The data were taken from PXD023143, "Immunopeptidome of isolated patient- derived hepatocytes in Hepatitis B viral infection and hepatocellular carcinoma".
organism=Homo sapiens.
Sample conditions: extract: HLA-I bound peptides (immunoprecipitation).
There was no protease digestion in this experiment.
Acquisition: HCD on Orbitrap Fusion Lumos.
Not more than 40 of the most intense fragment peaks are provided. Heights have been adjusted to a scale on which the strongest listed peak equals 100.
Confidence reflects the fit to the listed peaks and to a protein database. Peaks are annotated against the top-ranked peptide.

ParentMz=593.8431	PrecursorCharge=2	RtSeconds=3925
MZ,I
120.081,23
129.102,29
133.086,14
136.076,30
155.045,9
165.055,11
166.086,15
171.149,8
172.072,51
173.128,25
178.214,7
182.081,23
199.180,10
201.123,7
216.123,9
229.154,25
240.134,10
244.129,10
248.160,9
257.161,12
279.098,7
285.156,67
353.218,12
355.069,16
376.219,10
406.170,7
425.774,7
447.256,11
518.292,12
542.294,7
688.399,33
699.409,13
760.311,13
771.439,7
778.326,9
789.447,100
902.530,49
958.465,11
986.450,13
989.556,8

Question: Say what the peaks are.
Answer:
248.160  y2 +KT
376.219  y4 +GA
447.256  y5 +A
518.292  y6 +A
688.399  y8 +GL
789.447  y9 +T
902.530  y10 +I
172.072  b2 +GN
285.156  b3 +L
771.439  y9-H2O
155.045  b2-NH3
257.161  a3

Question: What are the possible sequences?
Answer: GNLITGLAAGAKT
Conf.: 99%

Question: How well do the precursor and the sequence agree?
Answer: theoretical_mz=593.8431; error=-0.1 ppm.